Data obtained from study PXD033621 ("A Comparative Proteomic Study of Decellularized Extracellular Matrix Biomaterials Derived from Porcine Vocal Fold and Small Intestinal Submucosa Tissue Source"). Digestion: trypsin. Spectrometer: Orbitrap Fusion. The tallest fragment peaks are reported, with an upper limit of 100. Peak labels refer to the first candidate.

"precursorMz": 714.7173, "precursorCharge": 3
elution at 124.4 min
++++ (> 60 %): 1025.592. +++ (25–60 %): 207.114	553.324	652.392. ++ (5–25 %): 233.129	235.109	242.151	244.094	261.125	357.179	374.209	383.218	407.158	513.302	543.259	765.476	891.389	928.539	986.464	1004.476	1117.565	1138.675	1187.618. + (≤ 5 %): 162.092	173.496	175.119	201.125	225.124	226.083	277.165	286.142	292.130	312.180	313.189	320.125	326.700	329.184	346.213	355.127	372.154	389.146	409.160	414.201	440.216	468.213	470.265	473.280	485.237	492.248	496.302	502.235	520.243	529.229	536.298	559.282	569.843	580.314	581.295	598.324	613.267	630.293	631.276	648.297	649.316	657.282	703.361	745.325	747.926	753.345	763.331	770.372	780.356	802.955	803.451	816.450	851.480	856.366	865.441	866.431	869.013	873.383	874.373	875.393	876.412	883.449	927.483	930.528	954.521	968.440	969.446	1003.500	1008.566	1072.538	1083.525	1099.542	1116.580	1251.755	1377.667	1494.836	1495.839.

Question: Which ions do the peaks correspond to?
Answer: [(1025.59, "y9"), (553.32, "y5"), (207.11, "a2"), (652.39, "y6"), (765.48, "y7"), (1138.68, "y10"), (1004.48, "b9"), (513.30, "y9^2"), (261.13, "internal PY"), (928.54, "y8"), (233.13, "internal PY-28"), (1117.57, "b10"), (891.39, "b8"), (357.18, "internal DLQ"), (383.22, "y3"), (374.21, "internal LPY"), (244.09, "internal QD"), (986.46, "b9-18"), (242.15, "internal LQ"), (235.11, "b2"), (407.16, "b4"), (175.12, "y1"), (496.30, "y4"), (873.38, "b8-18"), (1099.54, "b10-18"), (1251.76, "y11"), (485.24, "internal LQDQ"), (520.24, "b5"), (312.18, "y2"), (874.37, "b8-17"), (569.84, "y10^2"), (470.27, "internal DQLL"), (763.33, "b7"), (326.70, "y6^2"), (372.15, "internal QDQ"), (1377.67, "b12"), (292.13, "b3"), (320.13, "internal FGD"), (502.24, "b5-18"), (1008.57, "y9-17"), (954.52, "y17^2"), (389.15, "b4-18"), (803.45, "y14-17^2"), (492.25, "a5"), (1495.84, "y13 isotope"), (648.30, "b6"), (802.96, "y14-18^2"), (630.29, "b6-18"), (286.14, "internal GDL"), (745.33, "b7-18"), (473.28, "internal PYIV"), (1494.84, "y13"), (277.17, "y5^2"), (631.28, "b6-17"), (414.20, "internal GDLQ"), (536.30, "y5-17"), (747.93, "y13^2")]

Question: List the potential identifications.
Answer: SFGDLQDQLLPYIVGIAHR
Confidence: 99%